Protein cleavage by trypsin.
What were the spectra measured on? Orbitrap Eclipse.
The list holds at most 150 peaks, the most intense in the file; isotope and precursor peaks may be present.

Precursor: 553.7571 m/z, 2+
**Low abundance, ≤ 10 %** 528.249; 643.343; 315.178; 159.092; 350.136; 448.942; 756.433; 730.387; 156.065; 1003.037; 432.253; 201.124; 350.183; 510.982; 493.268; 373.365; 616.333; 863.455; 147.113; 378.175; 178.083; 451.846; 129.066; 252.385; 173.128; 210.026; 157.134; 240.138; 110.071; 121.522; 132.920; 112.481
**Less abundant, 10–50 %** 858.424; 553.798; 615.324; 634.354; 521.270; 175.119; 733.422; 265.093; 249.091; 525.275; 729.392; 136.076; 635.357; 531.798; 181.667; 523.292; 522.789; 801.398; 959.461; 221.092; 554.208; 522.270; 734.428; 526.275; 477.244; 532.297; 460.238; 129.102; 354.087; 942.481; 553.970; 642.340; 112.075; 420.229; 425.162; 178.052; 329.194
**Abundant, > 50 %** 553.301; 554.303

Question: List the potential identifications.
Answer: M(+15.99)TGWGQTGPR
Confidence: 0.99
Also possible: nothing close

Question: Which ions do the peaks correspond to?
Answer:
159.092  imm W
175.119  y1
221.092  a2
249.091  b2
329.194  y3
615.324  y6
616.333  y6 isotope
801.398  y7
858.424  y8
959.461  y9

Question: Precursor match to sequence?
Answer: Computed m/z 553.7560, giving +2.0 ppm error.

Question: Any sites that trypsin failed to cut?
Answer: Missed sites: 0.

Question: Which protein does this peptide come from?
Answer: Alpha-methylacyl-CoA racemase (mcr, O06543), residues 111 to 120.

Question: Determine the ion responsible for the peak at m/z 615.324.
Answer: The peak at m/z 615.324 is assigned to y6, which represents the last 6 residues (GQTGPR), charge 1+.